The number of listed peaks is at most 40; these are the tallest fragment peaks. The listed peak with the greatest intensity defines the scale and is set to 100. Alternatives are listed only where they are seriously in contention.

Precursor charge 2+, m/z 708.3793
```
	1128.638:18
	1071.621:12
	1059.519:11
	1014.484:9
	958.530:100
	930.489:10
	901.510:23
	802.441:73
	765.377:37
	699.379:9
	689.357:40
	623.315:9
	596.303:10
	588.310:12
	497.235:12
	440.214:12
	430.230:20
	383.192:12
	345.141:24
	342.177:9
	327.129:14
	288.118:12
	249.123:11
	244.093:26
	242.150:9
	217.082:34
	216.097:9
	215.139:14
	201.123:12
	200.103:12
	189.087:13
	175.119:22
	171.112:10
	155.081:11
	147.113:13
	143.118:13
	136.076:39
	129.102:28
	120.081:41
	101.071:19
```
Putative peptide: SEAGLGVITNLGER [0.99]
Mods: none
Molecular formula: C59H102N18O22
Intensity explained: 60%
Backbone bonds with an ion: 9 of 13
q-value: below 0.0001
Neutral mass: 1414.744 Da
Interpreted peaks: y(9) = 958.530, y(7) = 802.441, y(6) = 689.357, b(2) = 217.082, b(4) = 345.141, y(8) = 901.510, y(1) = 175.119, y(11) = 1128.638, internal-IT = 215.139, b(4)-H2O = 327.129, a(2) = 189.087, internal-GL-CO = 143.118, y(5) = 588.310, y(10) = 1071.621, b(6)-H2O = 497.235, b(5)-H2O = 440.214, b(3) = 288.118, internal-GL = 171.112, b(7)-H2O = 596.303, internal-AGL = 242.150, precursor-H2O++ = 699.379, internal-TN = 216.097

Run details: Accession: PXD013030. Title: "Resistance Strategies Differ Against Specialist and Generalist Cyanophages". Digestion enzyme: trypsin. How were the spectra acquired? On Q Exactive, using HCD.